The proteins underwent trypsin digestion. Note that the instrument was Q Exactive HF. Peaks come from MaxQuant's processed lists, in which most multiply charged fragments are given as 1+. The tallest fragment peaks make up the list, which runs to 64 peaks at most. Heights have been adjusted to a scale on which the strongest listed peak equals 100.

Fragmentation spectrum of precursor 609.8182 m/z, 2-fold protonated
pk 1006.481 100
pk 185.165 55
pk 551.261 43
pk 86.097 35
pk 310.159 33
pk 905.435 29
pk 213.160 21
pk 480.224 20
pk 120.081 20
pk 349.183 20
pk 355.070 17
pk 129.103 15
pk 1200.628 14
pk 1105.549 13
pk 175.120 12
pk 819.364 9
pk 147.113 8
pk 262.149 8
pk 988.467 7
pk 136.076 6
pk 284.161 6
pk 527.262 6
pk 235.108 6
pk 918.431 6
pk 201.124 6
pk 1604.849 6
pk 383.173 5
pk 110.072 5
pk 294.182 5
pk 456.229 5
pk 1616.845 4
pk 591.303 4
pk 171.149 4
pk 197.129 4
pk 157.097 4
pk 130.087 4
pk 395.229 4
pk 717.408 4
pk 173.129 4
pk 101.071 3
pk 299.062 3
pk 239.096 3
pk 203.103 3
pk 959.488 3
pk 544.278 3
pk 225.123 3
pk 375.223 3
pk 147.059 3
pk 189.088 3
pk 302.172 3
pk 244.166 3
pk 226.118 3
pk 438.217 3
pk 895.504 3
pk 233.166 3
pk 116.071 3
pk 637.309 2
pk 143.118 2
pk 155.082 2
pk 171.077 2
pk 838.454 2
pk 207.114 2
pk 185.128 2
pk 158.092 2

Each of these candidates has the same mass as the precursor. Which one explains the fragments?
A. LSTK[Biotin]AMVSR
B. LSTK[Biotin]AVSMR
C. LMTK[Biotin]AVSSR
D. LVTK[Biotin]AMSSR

Best fit: D
Counting the matched b and y ions gives 5 for A, 4 for B, 4 for C and 9 for D.

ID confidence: probable, 90%
Ions assigned: 86.097 is imm. L/I | 158.092 is y1-NH3 | 173.129 is VT-CO internal | 175.120 is y1 | 185.165 is a2 | 201.124 is VT internal | 213.160 is b2 | 262.149 is y2 | 349.183 is y3 | 438.217 is TK[Biotin]-H2O internal | 456.229 is TK[Biotin] internal | 480.224 is y4 | 527.262 is TK[Biotin]A internal | 544.278 is y8-H2O²⁺ | 551.261 is y5 | 905.435 is y6 | 988.467 is y7-H2O | 1006.481 is y7 | 1105.549 is y8